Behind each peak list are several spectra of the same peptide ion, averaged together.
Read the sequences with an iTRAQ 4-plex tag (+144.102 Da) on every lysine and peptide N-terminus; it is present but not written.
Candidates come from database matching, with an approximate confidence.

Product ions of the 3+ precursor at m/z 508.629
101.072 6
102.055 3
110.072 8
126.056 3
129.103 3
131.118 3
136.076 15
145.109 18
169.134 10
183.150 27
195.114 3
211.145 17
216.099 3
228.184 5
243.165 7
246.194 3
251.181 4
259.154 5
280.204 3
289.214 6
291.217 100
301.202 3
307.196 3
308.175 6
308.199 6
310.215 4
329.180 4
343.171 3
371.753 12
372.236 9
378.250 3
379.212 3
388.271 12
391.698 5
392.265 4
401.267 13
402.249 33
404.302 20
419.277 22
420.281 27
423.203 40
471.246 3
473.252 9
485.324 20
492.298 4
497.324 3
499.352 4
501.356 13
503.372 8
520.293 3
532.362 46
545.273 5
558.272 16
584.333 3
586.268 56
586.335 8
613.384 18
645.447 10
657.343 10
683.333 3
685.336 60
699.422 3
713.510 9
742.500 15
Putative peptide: YDYVPPILQK, 0.99
Elemental formula: C68[13C]6H114N14[15N]2O18 | Monoisotopic mass: 1522.8639 Da | Intensity explained: 69% | Bond coverage: 9 of 9 | Order not fixed by the main ion series: none
Assigned peaks: 291.217 y1, 419.277 y2, 532.362 y3, 645.447 y4, 742.500 y5, 371.753 y5^2, 420.281 y6^2, 308.175 b1, 423.203 b2, 586.268 b3, 685.336 b4, 401.267 y2-18, 402.249 y2-17, 558.272 a3, 657.343 a4, 183.150 internal PI-28, 195.114 internal PP, 211.145 internal PI, 308.199 internal PPI, 101.072 immonium Q, 136.076 immonium Y, 145.109 cleaved tag

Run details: Material from Plasmodium falciparum was analysed. The fragmentation method was HCD.